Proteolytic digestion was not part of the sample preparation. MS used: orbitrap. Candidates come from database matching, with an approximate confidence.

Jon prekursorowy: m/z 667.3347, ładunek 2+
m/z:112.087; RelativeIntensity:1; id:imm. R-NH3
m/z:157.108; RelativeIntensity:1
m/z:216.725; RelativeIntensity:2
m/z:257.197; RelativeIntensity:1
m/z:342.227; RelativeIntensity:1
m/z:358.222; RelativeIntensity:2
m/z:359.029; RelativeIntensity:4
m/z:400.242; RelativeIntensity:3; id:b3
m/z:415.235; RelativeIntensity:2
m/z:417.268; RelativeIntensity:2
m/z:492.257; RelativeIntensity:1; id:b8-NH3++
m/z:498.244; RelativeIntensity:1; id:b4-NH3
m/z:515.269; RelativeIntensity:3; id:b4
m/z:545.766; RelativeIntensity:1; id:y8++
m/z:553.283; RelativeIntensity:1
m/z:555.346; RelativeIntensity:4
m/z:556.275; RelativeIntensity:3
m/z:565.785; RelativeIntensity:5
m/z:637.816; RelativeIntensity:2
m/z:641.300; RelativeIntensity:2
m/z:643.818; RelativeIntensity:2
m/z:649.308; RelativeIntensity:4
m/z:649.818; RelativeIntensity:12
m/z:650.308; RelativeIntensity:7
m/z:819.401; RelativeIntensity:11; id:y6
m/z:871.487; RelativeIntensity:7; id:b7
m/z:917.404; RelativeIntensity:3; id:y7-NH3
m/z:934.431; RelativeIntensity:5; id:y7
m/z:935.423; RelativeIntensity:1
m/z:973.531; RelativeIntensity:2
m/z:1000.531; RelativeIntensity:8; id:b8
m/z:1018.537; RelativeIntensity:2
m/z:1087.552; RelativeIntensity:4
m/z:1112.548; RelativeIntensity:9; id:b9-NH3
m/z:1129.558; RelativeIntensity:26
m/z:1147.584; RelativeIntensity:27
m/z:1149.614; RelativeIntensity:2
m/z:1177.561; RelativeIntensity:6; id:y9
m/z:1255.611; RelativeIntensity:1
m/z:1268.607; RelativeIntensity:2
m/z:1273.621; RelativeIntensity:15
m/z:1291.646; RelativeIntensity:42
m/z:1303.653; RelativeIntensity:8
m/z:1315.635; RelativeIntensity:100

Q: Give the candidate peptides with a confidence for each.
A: RSRDISREEW
Confidence in the match: very high, 99%

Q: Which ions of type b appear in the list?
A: b3, b4, b7 and b8.

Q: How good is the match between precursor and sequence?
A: Calc. m/z 667.3340, error +1.0 ppm.

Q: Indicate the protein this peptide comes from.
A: Cip1-interacting zinc finger protein (CIZ1, Q9ULV3), residues 767 to 776.